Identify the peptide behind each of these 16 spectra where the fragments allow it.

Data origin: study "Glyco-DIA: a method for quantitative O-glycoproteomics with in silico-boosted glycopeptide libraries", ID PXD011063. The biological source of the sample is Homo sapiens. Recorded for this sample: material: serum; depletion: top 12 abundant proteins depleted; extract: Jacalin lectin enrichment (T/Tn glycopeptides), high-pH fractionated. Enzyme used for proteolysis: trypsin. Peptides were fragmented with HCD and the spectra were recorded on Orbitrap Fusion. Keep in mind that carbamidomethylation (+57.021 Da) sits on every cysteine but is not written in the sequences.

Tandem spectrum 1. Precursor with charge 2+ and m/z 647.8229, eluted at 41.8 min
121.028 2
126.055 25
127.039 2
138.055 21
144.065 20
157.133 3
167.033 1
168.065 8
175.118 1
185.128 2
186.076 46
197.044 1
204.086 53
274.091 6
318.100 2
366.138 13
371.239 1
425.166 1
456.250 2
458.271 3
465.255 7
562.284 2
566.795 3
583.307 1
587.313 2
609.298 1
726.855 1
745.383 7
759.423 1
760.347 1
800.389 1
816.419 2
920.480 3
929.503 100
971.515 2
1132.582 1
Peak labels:
* 175.118 = y1 +R
* 371.239 = y3 +PV
* 458.271 = y4 +S
* 587.313 = y5 +E
* 745.383 = y7 +GT
* 816.419 = y8 +A
* 185.128 = b2 +LA
* 157.133 = a2
* 138.055 = HexNAc fragment
* 144.065 = HexNAc fragment
* 168.065 = HexNAc-2H2O
* 186.076 = HexNAc-H2O
* 204.086 = HexNAc
* 366.138 = HexHexNAc
* 465.255 = Y0²⁺
* 566.795 = Y1²⁺
* 929.503 = Y0
* 1132.582 = Y1
Peptide call: LAGTESPVR with O-linked sugar of composition HexNAc1Hex1 (+365.132 Da) (unlocalised)
Match confidence: 0.90
Observed mass: 1293.631 Da

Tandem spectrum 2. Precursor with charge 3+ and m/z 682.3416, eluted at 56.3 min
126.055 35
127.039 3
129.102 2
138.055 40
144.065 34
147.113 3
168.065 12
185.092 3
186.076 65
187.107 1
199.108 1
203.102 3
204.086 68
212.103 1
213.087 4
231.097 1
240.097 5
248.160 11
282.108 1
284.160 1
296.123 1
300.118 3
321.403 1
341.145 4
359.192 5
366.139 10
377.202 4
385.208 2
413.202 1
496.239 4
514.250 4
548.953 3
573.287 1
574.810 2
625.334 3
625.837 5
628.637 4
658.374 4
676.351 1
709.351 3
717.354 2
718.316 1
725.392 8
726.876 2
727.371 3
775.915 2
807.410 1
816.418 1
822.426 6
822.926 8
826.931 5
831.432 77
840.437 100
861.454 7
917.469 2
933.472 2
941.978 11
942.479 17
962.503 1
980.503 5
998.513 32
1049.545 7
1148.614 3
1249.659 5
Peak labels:
* 147.113 = y1 +K
* 248.160 = y2 +T
* 377.202 = y3 +E
* 807.410 = y7
* 1049.545 = y9 +NK
* 1148.614 = y10 +V
* 574.810 = y10²⁺
* 1249.659 = y11 +T
* 625.334 = y11²⁺
* 725.392 = y13²⁺ +SL
* 775.915 = y14²⁺ +T
* 231.097 = b2 +ET
* 129.102 = y1-H2O
* 359.192 = y3-H2O
* 213.087 = b2-H2O
* 300.118 = b3-H2O
* 413.202 = b4-H2O
* 514.250 = b5-H2O
* 203.102 = a2
* 138.055 = HexNAc fragment
* 144.065 = HexNAc fragment
* 168.065 = HexNAc-2H2O
* 186.076 = HexNAc-H2O
* 204.086 = HexNAc
* 366.139 = HexHexNAc
* 840.437 = Y0²⁺
* 941.978 = Y1²⁺
* 625.837 = y11²⁺ isotope
* 942.479 = Y1²⁺ isotope
Peptide call: ETSLTVNKETTVETK with O-linked sugar of composition HexNAc1Hex1 (+365.132 Da) (unlocalised)
Match confidence: 0.90
Observed mass: 2044.003 Da

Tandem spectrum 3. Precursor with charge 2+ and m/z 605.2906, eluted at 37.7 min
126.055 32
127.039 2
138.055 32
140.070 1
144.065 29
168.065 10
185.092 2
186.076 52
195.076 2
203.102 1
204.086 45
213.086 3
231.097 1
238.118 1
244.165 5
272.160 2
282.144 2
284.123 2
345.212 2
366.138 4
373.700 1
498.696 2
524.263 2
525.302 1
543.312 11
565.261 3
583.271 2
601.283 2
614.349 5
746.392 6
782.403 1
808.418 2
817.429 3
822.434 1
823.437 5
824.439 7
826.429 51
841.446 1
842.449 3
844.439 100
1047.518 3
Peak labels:
* 244.165 = y2 +PK
* 345.212 = y3 +T
* 543.312 = y5 +PT
* 272.160 = y5²⁺
* 614.349 = y6 +A
* 231.097 = b2 +ET
* 601.283 = b6
* 525.302 = y5-H2O
* 213.086 = b2-H2O
* 284.123 = b3-H2O
* 583.271 = b6-H2O
* 203.102 = a2
* 138.055 = HexNAc fragment
* 144.065 = HexNAc fragment
* 168.065 = HexNAc-2H2O
* 186.076 = HexNAc-H2O
* 204.086 = HexNAc
* 366.138 = HexHexNAc
* 524.263 = Y1²⁺
* 844.439 = Y0
* 1047.518 = Y1
Peptide call: ETAPTTPK + O-linked sugar of composition HexNAc1Hex1 (+365.132 Da) (site open)
Match confidence: 0.90
Observed mass: 1208.567 Da

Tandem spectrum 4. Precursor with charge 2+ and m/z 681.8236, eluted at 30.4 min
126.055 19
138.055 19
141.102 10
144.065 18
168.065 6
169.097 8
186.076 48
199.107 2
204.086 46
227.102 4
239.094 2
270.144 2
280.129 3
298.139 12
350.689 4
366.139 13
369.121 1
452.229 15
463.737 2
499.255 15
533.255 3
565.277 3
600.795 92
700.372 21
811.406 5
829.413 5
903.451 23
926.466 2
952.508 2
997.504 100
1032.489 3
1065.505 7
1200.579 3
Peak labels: none made
Peptide call: no peptide assigned
Observed mass: 1361.633 Da

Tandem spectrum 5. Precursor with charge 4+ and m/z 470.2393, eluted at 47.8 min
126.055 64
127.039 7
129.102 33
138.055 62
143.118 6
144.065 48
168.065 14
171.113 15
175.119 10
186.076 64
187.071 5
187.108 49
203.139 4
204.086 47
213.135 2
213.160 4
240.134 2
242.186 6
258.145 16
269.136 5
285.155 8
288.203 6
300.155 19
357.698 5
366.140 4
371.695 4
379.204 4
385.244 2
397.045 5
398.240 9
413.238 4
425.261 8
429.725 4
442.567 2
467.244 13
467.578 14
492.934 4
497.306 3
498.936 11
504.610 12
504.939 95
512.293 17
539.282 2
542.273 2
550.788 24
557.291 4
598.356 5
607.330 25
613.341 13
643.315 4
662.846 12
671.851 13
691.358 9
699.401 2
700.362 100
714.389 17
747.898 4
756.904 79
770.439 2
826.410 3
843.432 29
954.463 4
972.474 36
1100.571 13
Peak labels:
* 175.119 = y1 +R
* 288.203 = y2 +L
* 425.261 = y3 +H
* 213.135 = y3²⁺
* 512.293 = y4 +S
* 613.341 = y5 +T
* 714.389 = y6 +T
* 357.698 = y6²⁺
* 843.432 = y7 +E
* 972.474 = y8 +E
* 1100.571 = y9 +K
* 550.788 = y9²⁺
* 607.330 = y10²⁺ +I
* 671.851 = y11²⁺ +E
* 700.362 = y12²⁺ +G
* 467.244 = y12³⁺
* 171.113 = b2 +IG
* 300.155 = b3 +E
* 413.238 = b4 +I
* 826.410 = y7-NH3
* 954.463 = y8-H2O
* 542.273 = y9-NH3²⁺
* 662.846 = y11-H2O²⁺
* 691.358 = y12-H2O²⁺
* 143.118 = a2
* 385.244 = a4
* 138.055 = HexNAc fragment
* 144.065 = HexNAc fragment
* 168.065 = HexNAc-2H2O
* 186.076 = HexNAc-H2O
* 204.086 = HexNAc
* 366.140 = HexHexNAc
* 429.725 = Y1⁴⁺
* 504.939 = Y0³⁺
* 756.904 = Y0²⁺
* 187.071 = GE internal
* 240.134 = KE-H2O internal
* 242.186 = IK internal
* 258.145 = KE internal
* 467.578 = y12³⁺ isotope
Peptide call: IGEIKEETTSHLR with O-linked sugar of composition HexNAc1Hex1 (+365.132 Da) (unlocalised)
Match confidence: 0.90
Observed mass: 1876.928 Da

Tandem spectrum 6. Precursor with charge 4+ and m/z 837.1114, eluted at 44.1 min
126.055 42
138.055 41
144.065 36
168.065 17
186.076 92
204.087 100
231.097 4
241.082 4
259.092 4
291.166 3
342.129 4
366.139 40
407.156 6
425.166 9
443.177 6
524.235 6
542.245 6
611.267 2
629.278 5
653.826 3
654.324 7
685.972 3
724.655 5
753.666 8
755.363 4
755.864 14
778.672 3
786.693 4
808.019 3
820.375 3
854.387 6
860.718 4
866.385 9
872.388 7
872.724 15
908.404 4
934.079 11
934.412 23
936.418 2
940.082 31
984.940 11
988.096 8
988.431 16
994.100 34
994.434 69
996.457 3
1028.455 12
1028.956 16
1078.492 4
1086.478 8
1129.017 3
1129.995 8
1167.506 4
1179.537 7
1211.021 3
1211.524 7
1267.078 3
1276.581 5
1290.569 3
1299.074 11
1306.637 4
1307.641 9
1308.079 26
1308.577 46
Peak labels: none made
Peptide call: unknown
Observed mass: 3344.416 Da

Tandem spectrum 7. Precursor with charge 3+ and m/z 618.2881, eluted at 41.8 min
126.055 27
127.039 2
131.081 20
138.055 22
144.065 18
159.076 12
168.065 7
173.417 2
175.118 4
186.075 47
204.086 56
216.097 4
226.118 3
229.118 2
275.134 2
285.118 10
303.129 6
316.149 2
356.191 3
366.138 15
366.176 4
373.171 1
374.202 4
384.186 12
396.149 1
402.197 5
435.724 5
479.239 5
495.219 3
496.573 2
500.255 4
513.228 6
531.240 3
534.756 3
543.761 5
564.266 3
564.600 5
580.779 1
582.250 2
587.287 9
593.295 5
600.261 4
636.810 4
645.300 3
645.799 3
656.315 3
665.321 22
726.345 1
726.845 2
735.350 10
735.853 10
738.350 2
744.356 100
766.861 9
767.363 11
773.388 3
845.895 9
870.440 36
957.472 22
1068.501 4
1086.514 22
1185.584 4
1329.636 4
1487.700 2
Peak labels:
* 175.118 = y1 +R
* 500.255 = y4 +STH
* 587.287 = y5 +S
* 773.388 = y7 +SV
* 870.440 = y8 +P
* 435.724 = y8²⁺
* 957.472 = y9 +S
* 479.239 = y9²⁺
* 1086.514 = y10 +E
* 543.761 = y10²⁺
* 1185.584 = y11 +V
* 593.295 = y11²⁺
* 636.810 = y12²⁺ +S
* 1329.636 = y13 +G
* 665.321 = y13²⁺
* 159.076 = b2 +SA
* 216.097 = b3 +G
* 303.129 = b4 +S
* 402.197 = b5 +V
* 531.240 = b6 +E
* 1068.501 = y10-H2O
* 534.756 = y10-H2O²⁺
* 656.315 = y13-H2O²⁺
* 285.118 = b4-H2O
* 384.186 = b5-H2O
* 513.228 = b6-H2O
* 600.261 = b7-H2O
* 131.081 = a2
* 275.134 = a4
* 374.202 = a5
* 138.055 = HexNAc fragment
* 144.065 = HexNAc fragment
* 168.065 = HexNAc-2H2O
* 186.075 = HexNAc-H2O
* 204.086 = HexNAc
* 366.138 = HexHexNAc
* 496.573 = Y0³⁺
* 564.266 = Y1³⁺
* 744.356 = Y0²⁺
* 845.895 = Y1²⁺
* 1487.700 = Y0
* 229.118 = VE internal
* 316.149 = SVE internal
* 373.171 = GSVE internal
* 564.600 = Y1³⁺ isotope
Peptide call: SAGSVESPSVSSTHR, carrying O-linked sugar of composition HexNAc1Hex1 (+365.132 Da) at an undetermined site
Match confidence: 0.90
Observed mass: 1851.842 Da

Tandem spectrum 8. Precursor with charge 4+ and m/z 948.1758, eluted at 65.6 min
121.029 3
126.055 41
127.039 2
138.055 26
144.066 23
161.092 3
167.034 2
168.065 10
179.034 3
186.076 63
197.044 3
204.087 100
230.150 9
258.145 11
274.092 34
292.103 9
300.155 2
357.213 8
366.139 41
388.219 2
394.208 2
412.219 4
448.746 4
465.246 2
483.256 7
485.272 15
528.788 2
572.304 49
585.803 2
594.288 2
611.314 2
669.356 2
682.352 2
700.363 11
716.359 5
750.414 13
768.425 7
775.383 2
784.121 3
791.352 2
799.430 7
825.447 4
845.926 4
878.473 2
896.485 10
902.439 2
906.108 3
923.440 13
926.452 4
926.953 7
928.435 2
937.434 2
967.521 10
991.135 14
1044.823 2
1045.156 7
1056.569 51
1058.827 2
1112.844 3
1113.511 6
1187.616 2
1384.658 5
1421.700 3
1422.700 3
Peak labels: none made
Peptide call: unassigned
Observed mass: 3788.674 Da

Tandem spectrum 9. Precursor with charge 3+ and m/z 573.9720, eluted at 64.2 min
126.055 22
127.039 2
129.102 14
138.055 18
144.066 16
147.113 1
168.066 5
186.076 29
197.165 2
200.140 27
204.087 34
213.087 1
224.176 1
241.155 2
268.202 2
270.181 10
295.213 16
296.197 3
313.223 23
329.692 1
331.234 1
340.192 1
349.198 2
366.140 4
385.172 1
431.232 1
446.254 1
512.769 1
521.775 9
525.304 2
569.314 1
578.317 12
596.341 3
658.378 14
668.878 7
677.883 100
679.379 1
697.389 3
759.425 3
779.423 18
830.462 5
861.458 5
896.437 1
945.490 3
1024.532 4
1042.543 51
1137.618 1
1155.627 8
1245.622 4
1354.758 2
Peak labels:
* 147.113 = y1 +K
* 331.234 = y3 +LA
* 658.378 = y6 +PTE
* 329.692 = y6²⁺
* 759.425 = y7 +T
* 830.462 = y8 +A
* 945.490 = y9 +D
* 1042.543 = y10 +P
* 521.775 = y10²⁺
* 1155.627 = y11 +L
* 578.317 = y11²⁺
* 200.140 = b2 +AK
* 313.223 = b3 +L
* 525.304 = b5 +PD
* 596.341 = b6 +A
* 697.389 = b7 +T
* 349.198 = b7²⁺
* 1024.532 = b10 +PTE
* 512.769 = b10²⁺
* 1137.618 = b11 +L
* 569.314 = b11²⁺
* 129.102 = y1-H2O
* 295.213 = b3-H2O
* 296.197 = b3-NH3
* 679.379 = b7-H2O
* 340.192 = b7-H2O²⁺
* 138.055 = HexNAc fragment
* 144.066 = HexNAc fragment
* 168.066 = HexNAc-2H2O
* 186.076 = HexNAc-H2O
* 204.087 = HexNAc
* 366.140 = HexHexNAc
* 677.883 = Y0²⁺
* 779.423 = Y1²⁺
* 1354.758 = Y0
* 213.087 = PD internal
* 385.172 = PDAT internal
Peptide call: AKLPDATPTELAK with O-linked sugar of composition HexNAc1Hex1 (+365.132 Da); the site is not settled
Match confidence: 0.90
Observed mass: 1718.894 Da

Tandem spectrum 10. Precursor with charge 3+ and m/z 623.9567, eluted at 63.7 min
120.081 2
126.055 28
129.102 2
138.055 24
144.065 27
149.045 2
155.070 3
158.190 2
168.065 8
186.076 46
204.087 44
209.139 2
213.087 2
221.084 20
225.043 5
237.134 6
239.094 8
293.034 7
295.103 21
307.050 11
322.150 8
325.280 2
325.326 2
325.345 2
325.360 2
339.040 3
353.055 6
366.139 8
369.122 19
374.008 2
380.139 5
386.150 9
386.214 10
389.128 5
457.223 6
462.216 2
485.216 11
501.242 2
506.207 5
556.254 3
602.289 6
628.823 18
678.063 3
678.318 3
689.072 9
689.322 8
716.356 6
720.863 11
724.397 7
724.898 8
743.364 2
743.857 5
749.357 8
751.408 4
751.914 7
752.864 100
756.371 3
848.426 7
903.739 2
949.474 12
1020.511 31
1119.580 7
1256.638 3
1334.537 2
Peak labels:
* 386.214 = y4
* 501.242 = y5 +D
* 602.289 = y6 +T
* 749.357 = y7 +F
* 848.426 = y8 +V
* 949.474 = y9 +T
* 1020.511 = y10 +A
* 1119.580 = y11 +V
* 1256.638 = y12 +H
* 628.823 = y12²⁺
* 386.150 = b3 +TM[Oxidation]H
* 485.216 = b4 +V
* 556.254 = b5 +A
* 756.371 = b7 +TV
* 322.150 = b3-CH4SO
* 457.223 = a4
* 138.055 = HexNAc fragment
* 144.065 = HexNAc fragment
* 168.065 = HexNAc-2H2O
* 186.076 = HexNAc-H2O
* 204.087 = HexNAc
* 366.139 = HexHexNAc
* 752.864 = Y0²⁺
* 209.139 = HV-CO internal
* 237.134 = HV internal
* 120.081 = F immonium
Peptide call: TM[Oxidation]HVATVFTDGGPR, carrying O-linked sugar of composition HexNAc1Hex1 (+365.132 Da) at an undetermined site
Match confidence: 0.90
Observed mass: 1868.848 Da

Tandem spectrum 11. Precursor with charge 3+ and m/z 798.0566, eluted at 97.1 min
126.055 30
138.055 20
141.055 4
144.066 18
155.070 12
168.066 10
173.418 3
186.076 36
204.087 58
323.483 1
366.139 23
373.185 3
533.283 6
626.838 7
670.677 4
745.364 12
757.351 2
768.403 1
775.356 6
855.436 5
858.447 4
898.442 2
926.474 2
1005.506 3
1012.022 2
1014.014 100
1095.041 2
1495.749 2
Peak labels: none made
Peptide call: no peptide assigned
Observed mass: 2391.148 Da

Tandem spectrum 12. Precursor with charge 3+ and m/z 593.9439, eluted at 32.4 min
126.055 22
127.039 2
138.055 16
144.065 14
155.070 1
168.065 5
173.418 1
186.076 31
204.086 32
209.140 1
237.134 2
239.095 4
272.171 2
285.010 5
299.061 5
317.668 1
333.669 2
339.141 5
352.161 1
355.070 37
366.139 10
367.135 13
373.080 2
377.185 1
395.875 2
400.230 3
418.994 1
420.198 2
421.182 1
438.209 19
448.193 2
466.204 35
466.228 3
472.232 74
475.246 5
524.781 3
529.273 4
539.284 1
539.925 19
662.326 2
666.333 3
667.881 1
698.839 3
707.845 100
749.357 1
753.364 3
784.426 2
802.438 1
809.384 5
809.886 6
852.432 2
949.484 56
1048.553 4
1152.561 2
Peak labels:
* 272.171 = y2 +PR
* 400.230 = y3 +Q
* 529.273 = y4 +E
* 666.333 = y5 +H
* 333.669 = y5²⁺
* 753.364 = y6 +S
* 377.185 = y6²⁺
* 852.432 = y7 +V
* 949.484 = y8 +P
* 475.246 = y8²⁺
* 1048.553 = y9 +V
* 524.781 = y9²⁺
* 395.875 = y10³⁺ +H
* 367.135 = b4
* 466.204 = b5 +V
* 662.326 = b7 +PV
* 749.357 = b8 +S
* 448.193 = b5-H2O
* 339.141 = a4
* 438.209 = a5
* 138.055 = HexNAc fragment
* 144.065 = HexNAc fragment
* 168.065 = HexNAc-2H2O
* 186.076 = HexNAc-H2O
* 204.086 = HexNAc
* 366.139 = HexHexNAc
* 472.232 = Y0³⁺
* 539.925 = Y1³⁺
* 707.845 = Y0²⁺
* 809.384 = Y1²⁺
* 209.140 = HV-CO internal
* 237.134 = HV internal
* 352.161 = DHV internal
* 809.886 = Y1²⁺ isotope
Peptide call: GGDHVPVS[Glycan:O-HexNAc1Hex1]HEQPR
Match confidence: 0.90
Formula: C73H114N22O30
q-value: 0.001
Observed mass: 1778.810 Da

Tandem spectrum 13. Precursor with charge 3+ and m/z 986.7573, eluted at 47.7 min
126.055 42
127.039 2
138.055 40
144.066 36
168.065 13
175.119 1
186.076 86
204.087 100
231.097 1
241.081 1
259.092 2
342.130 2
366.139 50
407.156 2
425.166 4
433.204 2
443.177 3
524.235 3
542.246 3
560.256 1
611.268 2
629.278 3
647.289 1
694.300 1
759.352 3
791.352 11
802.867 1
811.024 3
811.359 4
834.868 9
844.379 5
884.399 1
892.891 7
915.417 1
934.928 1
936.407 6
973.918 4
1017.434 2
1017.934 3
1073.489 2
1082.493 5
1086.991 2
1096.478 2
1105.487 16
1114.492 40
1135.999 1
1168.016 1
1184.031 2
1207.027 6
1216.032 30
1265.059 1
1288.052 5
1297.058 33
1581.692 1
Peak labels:
* 175.119 = y1 +R
* 433.204 = y3 +EE
* 844.379 = y7
* 915.417 = y8 +A
* 694.300 = y12²⁺
* 1581.692 = y14 +PP
* 791.352 = y14²⁺
* 834.868 = y15²⁺ +S
* 884.399 = y16²⁺ +V
* 934.928 = y17²⁺ +T
* 259.092 = b2 +EE
* 560.256 = b5 +TTV
* 647.289 = b6 +S
* 759.352 = y14-CH4SO²⁺
* 802.867 = y15-CH4SO²⁺
* 241.081 = b2-H2O
* 342.130 = b3-H2O
* 443.177 = b4-H2O
* 542.246 = b5-H2O
* 629.278 = b6-H2O
* 231.097 = a2
* 138.055 = HexNAc fragment
* 144.066 = HexNAc fragment
* 168.065 = HexNAc-2H2O
* 186.076 = HexNAc-H2O
* 204.087 = HexNAc
* 366.139 = HexHexNAc
* 811.024 = Y1³⁺
* 1114.492 = Y0²⁺
* 1216.032 = Y1²⁺
* 811.359 = Y1³⁺ isotope
Peptide call: EETTVSPPHTSM[Oxidation]APAQDEER + O-linked sugar of composition HexNAc2Hex2 (+730.264 Da) (site open)
Match confidence: 0.90
Observed mass: 2957.250 Da

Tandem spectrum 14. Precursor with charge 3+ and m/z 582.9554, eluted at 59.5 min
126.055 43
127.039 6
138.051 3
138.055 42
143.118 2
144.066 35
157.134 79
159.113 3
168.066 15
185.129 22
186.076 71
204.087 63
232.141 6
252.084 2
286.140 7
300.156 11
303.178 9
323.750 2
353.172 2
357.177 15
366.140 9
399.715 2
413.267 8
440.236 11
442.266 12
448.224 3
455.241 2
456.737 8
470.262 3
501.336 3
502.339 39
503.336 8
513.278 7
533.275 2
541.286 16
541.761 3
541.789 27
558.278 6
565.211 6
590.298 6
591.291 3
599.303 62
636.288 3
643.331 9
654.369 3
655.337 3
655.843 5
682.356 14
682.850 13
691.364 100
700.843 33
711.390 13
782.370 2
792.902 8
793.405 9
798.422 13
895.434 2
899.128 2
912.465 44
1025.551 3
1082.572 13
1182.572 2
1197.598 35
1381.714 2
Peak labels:
* 232.141 = y2 +GR
* 303.178 = y3 +A
* 440.236 = y4 +H
* 541.286 = y5 +T
* 654.369 = y6 +I
* 711.390 = y7 +G
* 798.422 = y8 +S
* 399.715 = y8²⁺
* 912.465 = y9 +N
* 456.737 = y9²⁺
* 1025.551 = y10 +I
* 513.278 = y10²⁺
* 1082.572 = y11 +G
* 541.789 = y11²⁺
* 1197.598 = y12 +D
* 599.303 = y12²⁺
* 655.843 = y13²⁺ +L
* 185.129 = b2 +AL
* 300.156 = b3 +D
* 357.177 = b4 +G
* 470.262 = b5 +I
* 895.434 = y9-NH3
* 448.224 = y9-NH3²⁺
* 533.275 = y11-NH3²⁺
* 590.298 = y12-H2O²⁺
* 157.134 = a2
* 442.266 = a5
* 138.055 = HexNAc fragment
* 144.066 = HexNAc fragment
* 168.066 = HexNAc-2H2O
* 186.076 = HexNAc-H2O
* 204.087 = HexNAc
* 366.140 = HexHexNAc
* 691.364 = Y0²⁺
* 792.902 = Y1²⁺
* 1381.714 = Y0
* 286.140 = LDG internal
* 793.405 = Y1²⁺ isotope
Peptide call: ALDGINSGITHAGR and O-linked sugar of composition HexNAc1Hex1 (+365.132 Da), position not fixed by the fragments
Match confidence: 0.90
Observed mass: 1745.844 Da

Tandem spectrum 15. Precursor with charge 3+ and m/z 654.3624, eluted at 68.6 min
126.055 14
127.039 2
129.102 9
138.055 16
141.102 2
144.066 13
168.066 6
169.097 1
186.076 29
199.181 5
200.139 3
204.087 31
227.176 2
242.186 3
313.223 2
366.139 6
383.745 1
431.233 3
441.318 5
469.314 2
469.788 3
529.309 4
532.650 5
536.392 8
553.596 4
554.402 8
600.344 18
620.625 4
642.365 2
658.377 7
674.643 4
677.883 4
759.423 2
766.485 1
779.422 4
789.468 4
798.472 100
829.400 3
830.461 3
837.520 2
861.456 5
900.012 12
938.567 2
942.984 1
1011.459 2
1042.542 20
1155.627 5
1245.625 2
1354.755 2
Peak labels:
* 658.377 = y6
* 759.423 = y7 +T
* 830.461 = y8 +A
* 1042.542 = y10 +PD
* 1155.627 = y11 +L
* 642.365 = y12²⁺ +K
* 1354.755 = y13 +A
* 677.883 = y13²⁺
* 242.186 = b2 +LK
* 313.223 = b3 +A
* 441.318 = b4 +K
* 554.402 = b5 +L
* 766.485 = b7 +PD
* 383.745 = b7²⁺
* 837.520 = b8 +A
* 938.567 = b9 +T
* 469.788 = b9²⁺
* 129.102 = y1-H2O
* 200.139 = y2-H2O
* 536.392 = b5-H2O
* 138.055 = HexNAc fragment
* 144.066 = HexNAc fragment
* 168.066 = HexNAc-2H2O
* 186.076 = HexNAc-H2O
* 204.087 = HexNAc
* 366.139 = HexHexNAc
* 532.650 = Y0³⁺
* 600.344 = Y1³⁺
* 798.472 = Y0²⁺
* 900.012 = Y1²⁺
Peptide call: LKAKLPDATPTELAK + O-linked sugar of composition HexNAc1Hex1 (+365.132 Da) (site open)
Match confidence: 0.90
Observed mass: 1960.065 Da

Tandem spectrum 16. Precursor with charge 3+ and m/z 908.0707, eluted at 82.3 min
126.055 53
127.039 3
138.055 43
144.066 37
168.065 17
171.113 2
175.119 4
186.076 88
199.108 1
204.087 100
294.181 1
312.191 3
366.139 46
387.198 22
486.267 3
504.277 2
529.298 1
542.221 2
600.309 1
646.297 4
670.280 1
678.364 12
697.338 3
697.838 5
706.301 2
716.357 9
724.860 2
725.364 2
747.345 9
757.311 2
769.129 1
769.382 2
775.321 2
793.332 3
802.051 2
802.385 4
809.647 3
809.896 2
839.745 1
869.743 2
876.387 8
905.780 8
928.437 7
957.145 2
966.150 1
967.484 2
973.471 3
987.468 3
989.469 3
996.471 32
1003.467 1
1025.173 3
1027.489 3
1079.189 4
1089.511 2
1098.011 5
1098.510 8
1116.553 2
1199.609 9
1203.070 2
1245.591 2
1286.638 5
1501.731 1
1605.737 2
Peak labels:
* 175.119 = y1 +R
* 387.198 = y3 +PD
* 486.267 = y4 +V
* 646.297 = y5 +C
* 747.345 = y6 +T
* 876.387 = y7 +E
* 989.469 = y8 +L
* 1199.609 = y10 +PL
* 600.309 = y10²⁺
* 1286.638 = y11 +S
* 1501.731 = y13 +SQ
* 706.301 = b8
* 793.332 = b9 +S
* 1003.467 = b11 +PL
* 1116.553 = b12 +L
* 1245.591 = b13 +E
* 1605.737 = b16 +TCV
* 775.321 = b9-H2O
* 138.055 = HexNAc fragment
* 144.066 = HexNAc fragment
* 168.065 = HexNAc-2H2O
* 186.076 = HexNAc-H2O
* 204.087 = HexNAc
* 366.139 = HexHexNAc
* 996.471 = Y0²⁺
* 1098.011 = Y1²⁺
* 1098.510 = Y1²⁺ isotope
Peptide call: SGGSTTSQSPLLETCVPDR with O-linked sugar of composition HexNAc2Hex2 (+730.264 Da); the site is not settled
Match confidence: 0.90
Observed mass: 2721.190 Da